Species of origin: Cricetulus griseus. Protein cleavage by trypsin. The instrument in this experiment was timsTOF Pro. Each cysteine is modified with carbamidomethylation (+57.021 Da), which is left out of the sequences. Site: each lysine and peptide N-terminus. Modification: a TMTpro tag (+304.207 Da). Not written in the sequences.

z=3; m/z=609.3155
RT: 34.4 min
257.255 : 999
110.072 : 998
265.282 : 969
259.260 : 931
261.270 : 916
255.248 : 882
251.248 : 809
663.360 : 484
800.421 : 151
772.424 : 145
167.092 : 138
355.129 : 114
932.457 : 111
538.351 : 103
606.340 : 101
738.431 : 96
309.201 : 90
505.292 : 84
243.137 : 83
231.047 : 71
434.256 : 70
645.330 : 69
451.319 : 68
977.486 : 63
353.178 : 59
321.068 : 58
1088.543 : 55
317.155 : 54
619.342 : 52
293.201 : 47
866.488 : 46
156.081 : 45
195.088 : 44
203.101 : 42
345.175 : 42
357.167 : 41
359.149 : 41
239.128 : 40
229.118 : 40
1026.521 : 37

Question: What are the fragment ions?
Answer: 451.319 y1, 538.351 y2, 738.431 y4, 866.488 y5, 1026.521 y6, 434.256 b1, 505.292 b2, 606.340 b3, 663.360 b4, 800.421 b5, 772.424 a5, 110.072 imm H

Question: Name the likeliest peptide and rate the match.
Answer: EATGHCQEASK
Estimated confidence: 99%
Other possibilities: -

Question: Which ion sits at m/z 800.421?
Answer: What appears at m/z 800.421 is b5, namely the first 5 residues (EATGH), charge 1+.

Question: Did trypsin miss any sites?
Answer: No.

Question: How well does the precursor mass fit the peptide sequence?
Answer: The deviation from the calculated m/z of 609.3168 is -2.1 ppm.